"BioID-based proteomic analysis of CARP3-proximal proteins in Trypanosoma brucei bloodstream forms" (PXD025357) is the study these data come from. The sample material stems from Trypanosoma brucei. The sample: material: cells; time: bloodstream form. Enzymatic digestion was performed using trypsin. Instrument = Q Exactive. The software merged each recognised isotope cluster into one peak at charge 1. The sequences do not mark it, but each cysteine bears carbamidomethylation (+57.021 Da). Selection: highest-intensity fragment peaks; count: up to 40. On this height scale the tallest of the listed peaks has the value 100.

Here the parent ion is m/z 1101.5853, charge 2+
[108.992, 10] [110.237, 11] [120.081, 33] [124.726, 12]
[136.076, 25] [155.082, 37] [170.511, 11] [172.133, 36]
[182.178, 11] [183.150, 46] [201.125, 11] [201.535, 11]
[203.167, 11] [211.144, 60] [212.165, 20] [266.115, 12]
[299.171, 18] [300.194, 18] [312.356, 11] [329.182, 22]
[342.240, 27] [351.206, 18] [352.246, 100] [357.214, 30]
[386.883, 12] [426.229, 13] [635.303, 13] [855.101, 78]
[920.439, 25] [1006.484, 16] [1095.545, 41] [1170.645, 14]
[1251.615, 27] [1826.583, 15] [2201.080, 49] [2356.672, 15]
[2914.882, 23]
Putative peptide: GAVAVSSFNSPISSVSLLEGPLA
Probability: 60%
Precursor neutral mass: 2201.156 Da
Fragment assignments: 300.194 y3; 357.214 y4; 299.171 b4; 920.439 b10; 120.081 imm(F)